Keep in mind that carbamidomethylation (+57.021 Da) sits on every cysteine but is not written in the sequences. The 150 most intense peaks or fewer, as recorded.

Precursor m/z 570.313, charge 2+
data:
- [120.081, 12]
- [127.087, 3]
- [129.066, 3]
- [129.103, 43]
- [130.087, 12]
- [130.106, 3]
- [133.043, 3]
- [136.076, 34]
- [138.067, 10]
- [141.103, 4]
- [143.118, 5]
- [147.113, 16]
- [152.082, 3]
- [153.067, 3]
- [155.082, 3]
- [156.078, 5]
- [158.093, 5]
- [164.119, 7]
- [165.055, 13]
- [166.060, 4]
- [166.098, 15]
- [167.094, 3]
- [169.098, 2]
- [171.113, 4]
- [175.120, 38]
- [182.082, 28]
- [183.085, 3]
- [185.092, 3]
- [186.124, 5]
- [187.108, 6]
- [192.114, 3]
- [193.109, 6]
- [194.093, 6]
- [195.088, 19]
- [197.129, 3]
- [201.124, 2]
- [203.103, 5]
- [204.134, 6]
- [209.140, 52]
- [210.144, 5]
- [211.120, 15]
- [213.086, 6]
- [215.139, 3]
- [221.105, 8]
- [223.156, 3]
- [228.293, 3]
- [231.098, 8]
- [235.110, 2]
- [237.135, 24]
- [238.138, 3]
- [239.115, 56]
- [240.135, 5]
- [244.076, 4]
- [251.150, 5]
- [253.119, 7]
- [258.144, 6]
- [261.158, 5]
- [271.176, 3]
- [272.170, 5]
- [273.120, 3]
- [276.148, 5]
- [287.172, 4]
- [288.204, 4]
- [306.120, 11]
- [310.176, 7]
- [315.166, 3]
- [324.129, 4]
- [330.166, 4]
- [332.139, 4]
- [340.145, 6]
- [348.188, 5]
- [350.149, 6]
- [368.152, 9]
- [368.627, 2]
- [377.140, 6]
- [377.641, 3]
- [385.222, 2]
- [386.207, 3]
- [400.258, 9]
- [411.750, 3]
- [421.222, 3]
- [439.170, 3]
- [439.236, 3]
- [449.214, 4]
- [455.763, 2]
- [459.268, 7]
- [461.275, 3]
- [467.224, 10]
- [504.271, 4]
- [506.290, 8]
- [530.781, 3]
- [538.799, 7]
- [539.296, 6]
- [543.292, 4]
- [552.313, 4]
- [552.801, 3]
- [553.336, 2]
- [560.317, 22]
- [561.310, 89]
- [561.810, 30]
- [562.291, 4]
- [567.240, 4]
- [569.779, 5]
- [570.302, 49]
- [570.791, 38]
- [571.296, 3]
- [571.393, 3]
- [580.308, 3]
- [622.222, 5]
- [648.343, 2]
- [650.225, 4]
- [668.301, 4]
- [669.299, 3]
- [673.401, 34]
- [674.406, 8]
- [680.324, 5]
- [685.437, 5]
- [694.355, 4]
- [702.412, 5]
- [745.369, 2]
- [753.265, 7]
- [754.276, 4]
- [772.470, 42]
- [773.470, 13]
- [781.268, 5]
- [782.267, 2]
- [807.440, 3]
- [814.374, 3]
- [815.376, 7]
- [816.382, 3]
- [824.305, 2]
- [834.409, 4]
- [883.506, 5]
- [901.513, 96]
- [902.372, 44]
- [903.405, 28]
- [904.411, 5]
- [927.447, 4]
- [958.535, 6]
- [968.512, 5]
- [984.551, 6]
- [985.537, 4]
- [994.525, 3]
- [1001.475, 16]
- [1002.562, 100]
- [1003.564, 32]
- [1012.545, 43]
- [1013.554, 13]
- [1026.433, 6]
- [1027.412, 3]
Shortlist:
- HTEVITGNIR (very high, 99%)
Mods: none | Formula: C48H82N16O16 | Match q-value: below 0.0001 | Residues the ladder does not order: G7-N8
Annotated peaks: 1002.562 [y9], 901.513 [y8], 561.310 [parent-H2O^2], 239.115 [b2], 772.470 [y7], 175.120 [y1], 673.401 [y6], 1003.564 [y9+i], 561.810 [parent-H2O^2+i], 560.317 [y5], 211.120 [a2], 773.470 [y7+i], 467.224 [b4], 231.098 [internal TE], 221.105 [b2-H2O], 674.406 [y6+i], 459.268 [y4], 984.551 [y9-H2O], 213.086 [internal TE-H2O], 350.149 [b3-H2O], 158.093 [y1-NH3], 883.506 [y8-H2O], 203.103 [internal TE-CO], 449.214 [b4-H2O], 288.204 [y2], 985.537 [y9-NH3], 330.166 [internal TEV], 543.292 [y5-NH3], 552.313 [a5], 834.409 [b8-H2O], 197.129 [internal IT-H2O], 580.308 [b5], 271.176 [y2-NH3], 215.139 [internal IT], 273.120 [internal TGN], 386.207 [internal ITGN], 385.222 [y3-NH3]

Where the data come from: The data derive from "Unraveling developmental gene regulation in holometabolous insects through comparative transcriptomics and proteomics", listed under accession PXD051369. Biological source: Bombyx mori. Experimental condition: material: whole animal; time: pupa, day 3 post-pupation; stage: pupa. Peptides were produced with trypsin as the protease. The instrument was Orbitrap Exploris 480, and the fragmentation method was HCD.